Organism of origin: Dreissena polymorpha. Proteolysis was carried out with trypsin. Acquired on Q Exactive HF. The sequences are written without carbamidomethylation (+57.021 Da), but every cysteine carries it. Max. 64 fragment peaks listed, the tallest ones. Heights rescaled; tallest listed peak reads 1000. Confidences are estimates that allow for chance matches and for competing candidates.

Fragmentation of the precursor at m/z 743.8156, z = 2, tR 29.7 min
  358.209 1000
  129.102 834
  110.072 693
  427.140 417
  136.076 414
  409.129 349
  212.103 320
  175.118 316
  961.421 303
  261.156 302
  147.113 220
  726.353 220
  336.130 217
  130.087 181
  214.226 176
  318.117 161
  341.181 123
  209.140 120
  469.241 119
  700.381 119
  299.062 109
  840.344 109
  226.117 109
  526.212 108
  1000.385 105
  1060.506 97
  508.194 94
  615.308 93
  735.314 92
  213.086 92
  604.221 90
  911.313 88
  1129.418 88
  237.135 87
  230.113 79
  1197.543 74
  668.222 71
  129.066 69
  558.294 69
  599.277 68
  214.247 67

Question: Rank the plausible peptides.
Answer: ECHVCWGAEPNK
Conf.: near certain

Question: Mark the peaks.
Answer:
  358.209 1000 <y3>
  129.102 834 <y1-H2O>
  110.072 693 <imm. H>
  427.140 417 <b3>
  136.076 414 <none>
  409.129 349 <b3-H2O>
  212.103 320 <internal PN>
  175.118 316 <none>
  961.421 303 <y8>
  261.156 302 <y2>
  147.113 220 <y1>
  726.353 220 <none>
  336.130 217 <none>
  130.087 181 <y1-NH3>
  214.226 176 <none>
  318.117 161 <none>
  341.181 123 <y3-NH3>
  209.140 120 <internal HV-CO>
  469.241 119 <y4-H2O>
  700.381 119 <none>
  299.062 109 <none>
  840.344 109 <none>
  226.117 109 <none>
  526.212 108 <b4>
  1000.385 105 <b8>
  1060.506 97 <none>
  508.194 94 <b4-H2O>
  615.308 93 <y6>
  735.314 92 <none>
  213.086 92 <none>
  604.221 90 <none>
  911.313 88 <none>
  1129.418 88 <b9>
  237.135 87 <internal HV>
  230.113 79 <none>
  1197.543 74 <y10>
  668.222 71 <b5-H2O>
  129.066 69 <internal GA>
  558.294 69 <y5>
  599.277 68 <y10^2>
  214.247 67 <none>

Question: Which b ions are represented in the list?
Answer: b3, b4, b8 and b9.